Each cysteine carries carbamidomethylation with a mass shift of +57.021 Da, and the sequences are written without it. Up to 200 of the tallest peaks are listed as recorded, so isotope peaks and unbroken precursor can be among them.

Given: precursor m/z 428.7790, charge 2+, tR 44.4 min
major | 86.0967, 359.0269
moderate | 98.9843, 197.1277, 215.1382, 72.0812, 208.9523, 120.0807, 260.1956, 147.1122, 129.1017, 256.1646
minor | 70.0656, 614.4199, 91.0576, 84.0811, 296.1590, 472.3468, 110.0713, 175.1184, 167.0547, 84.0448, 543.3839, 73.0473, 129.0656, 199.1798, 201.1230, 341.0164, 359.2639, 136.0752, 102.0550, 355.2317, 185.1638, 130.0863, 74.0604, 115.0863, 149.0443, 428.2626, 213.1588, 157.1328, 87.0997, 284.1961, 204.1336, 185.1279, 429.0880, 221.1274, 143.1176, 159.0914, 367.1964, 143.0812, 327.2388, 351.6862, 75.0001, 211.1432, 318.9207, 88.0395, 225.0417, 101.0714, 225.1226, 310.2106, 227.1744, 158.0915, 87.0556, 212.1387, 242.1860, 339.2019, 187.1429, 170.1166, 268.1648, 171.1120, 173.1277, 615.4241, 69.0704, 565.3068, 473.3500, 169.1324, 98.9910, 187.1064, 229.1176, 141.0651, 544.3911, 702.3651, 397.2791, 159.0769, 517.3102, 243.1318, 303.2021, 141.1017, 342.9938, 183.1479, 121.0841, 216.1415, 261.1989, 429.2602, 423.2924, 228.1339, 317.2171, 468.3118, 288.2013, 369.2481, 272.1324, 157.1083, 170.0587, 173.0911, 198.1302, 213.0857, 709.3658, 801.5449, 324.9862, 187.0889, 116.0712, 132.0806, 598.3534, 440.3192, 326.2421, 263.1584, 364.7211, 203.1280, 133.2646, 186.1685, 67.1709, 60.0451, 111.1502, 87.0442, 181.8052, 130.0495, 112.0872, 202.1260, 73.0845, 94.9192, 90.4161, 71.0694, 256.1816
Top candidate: EIAALVLK (almost certain, 99%)
Modified residues: none | Formula: C40H73N9O11 | Mass error: +0.6 ppm | Explained intensity: 43% | Bond coverage: 6 of 7 | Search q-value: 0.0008 | Protein's organism: Phaeodactylum tricornutum | Neutral mass: 855.543 Da | Order not fixed by the main ion series: E1-I2
Fragment matches:
* 72.0812 = imm V
* 73.0845 = imm V iso1
* 84.0448 = imm E-H2O
* 84.0811 = imm K-NH3
* 86.0967 = imm L/I
* 87.0997 = imm L/I iso1
* 102.0550 = a1
* 129.1017 = y1-H2O
* 130.0863 = y1-NH3
* 147.1122 = y1
* 215.1382 = a2
* 216.1415 = a2 iso1
* 225.1226 = b2-H2O
* 242.1860 = y2-H2O
* 243.1318 = b2
* 256.1646 = int IAA
* 260.1956 = y2
* 261.1989 = y2 iso1
* 284.1961 = int ALV
* 296.1590 = b3-H2O
* 326.2421 = int LVL
* 355.2317 = int AALV
* 359.2639 = y3
* 367.1964 = b4-H2O
* 369.2481 = int IAAL
* 397.2791 = int ALVL
* 472.3468 = y4
* 473.3500 = y4 iso1
* 543.3839 = y5
* 544.3911 = y5 iso1
* 614.4199 = y6
* 615.4241 = y6 iso1

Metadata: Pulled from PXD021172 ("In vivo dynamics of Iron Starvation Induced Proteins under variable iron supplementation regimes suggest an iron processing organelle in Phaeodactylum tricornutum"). Organism of origin: Phaeodactylum tricornutum. Conditions of this sample: material: cells. Proteolysis was carried out with trypsin. Instrument = Q Exactive Plus.